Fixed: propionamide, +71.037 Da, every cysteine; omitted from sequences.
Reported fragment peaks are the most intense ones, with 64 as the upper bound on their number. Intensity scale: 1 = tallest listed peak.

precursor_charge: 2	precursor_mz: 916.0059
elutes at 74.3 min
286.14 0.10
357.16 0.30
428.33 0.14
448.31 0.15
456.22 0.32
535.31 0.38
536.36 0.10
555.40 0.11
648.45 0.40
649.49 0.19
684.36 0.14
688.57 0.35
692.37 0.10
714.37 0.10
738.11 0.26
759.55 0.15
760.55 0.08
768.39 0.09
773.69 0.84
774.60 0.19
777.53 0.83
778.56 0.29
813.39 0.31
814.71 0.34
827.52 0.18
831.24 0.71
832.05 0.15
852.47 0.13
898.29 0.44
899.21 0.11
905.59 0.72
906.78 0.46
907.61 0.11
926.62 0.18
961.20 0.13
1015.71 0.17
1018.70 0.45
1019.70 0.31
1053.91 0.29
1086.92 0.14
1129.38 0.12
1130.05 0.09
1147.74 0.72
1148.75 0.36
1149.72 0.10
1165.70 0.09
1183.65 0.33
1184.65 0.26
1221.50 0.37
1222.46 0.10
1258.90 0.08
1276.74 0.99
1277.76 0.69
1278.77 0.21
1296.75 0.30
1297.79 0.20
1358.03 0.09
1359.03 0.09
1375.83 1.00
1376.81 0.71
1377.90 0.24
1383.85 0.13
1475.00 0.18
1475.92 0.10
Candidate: AVDAVVEELKELSTSIK (confidence 0.99)
Elemental formula: C80H139N19O29; Precursor mass error: -0.7 ppm; Bonds covered: 12 of 16; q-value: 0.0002; Order taken from the database: A1-V2, T14-K17
Peak labels: 286.14 = b3 | 357.16 = b4 | 428.33 = a5 | 448.31 = y4 | 456.22 = b5 | 535.31 = y5 | 536.36 = y5+i | 555.40 = b6 | 648.45 = y6 | 649.49 = y6+i | 684.36 = b7 | 688.57 = y12^2 | 692.37 = b13^2 | 738.11 = y13^2 | 759.55 = y7-H2O | 773.69 = y14^2 | 777.53 = y7 | 778.56 = y7+i | 813.39 = b8 | 831.24 = y15^2 | 905.59 = y8 | 906.78 = y8+i | 926.62 = b9 | 1018.70 = y9 | 1019.70 = y9+i | 1147.74 = y10 | 1148.75 = y10+i | 1165.70 = b11-H2O | 1183.65 = b11 | 1184.65 = b11+i | 1258.90 = y11-H2O | 1276.74 = y11 | 1277.76 = y11+i | 1296.75 = b12 | 1297.79 = b12+i | 1375.83 = y12 | 1376.81 = y12+i | 1383.85 = b13 | 1475.00 = y13 | 1475.92 = y13+i

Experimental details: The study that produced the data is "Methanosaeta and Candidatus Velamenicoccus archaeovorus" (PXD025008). Sample details: run type: fraction series; organism: Methanosaeta and Candidatus Velamenicoccus archaeovorus (enrichment culture); material: cells; medium: methanogenic medium with limonene as carbon source; extract: 10 000 S pellet (10kS cells); fraction: gel slice 04. The protein sample was treated with trypsin for digestion. Recorded with CID fragmentation (instrument: LTQ Orbitrap Velos). Fragment masses are of low resolution, good to about 0.5 m/z.